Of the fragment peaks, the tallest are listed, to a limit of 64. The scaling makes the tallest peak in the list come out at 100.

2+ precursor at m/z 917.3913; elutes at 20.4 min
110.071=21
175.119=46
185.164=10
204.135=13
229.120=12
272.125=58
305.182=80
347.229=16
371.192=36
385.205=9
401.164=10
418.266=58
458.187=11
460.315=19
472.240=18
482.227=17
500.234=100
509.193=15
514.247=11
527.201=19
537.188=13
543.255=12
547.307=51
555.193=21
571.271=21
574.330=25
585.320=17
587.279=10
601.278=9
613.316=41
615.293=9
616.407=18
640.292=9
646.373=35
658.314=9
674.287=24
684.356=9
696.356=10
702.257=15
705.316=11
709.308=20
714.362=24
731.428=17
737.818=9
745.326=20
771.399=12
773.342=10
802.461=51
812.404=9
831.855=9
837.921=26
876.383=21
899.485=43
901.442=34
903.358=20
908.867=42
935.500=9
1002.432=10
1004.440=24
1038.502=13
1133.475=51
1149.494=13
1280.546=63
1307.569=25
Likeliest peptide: NGPEEGTFVC[Carbamidomethyl]AEHC[Carbamidomethyl]AR, 90%
Modifications: carbamidomethylation on C10 and carbamidomethylation on C14
Elemental formula: C74H112N24O27S2
Explained intensity: 15%
Protein match: MICAL-like protein 1 (MICALL1, E1BBG2)
Residues: 205-220
Measured neutral mass: 1832.768 Da
Order not fixed by the main ion series: N1-G2, P3-E5, G6-T7, C10-E12, H13-A15
Interpreted peaks: 175.119: y1, 543.255: y4, 903.358: y7, 1002.432: y8, 1149.494: y9, 1307.569: y11, 831.855: y14 2+, 527.201: b5, 509.193: b5-H2O, 908.867: precursor-NH3 2+, 110.071: imm H

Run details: In terms of species, the sample is from Bos taurus. Recorded for this sample: strain: Holstein; material: rumen epithelium. Proteolysis: trypsin. Instrument used: Q Exactive HF. Fragmentation used: HCD.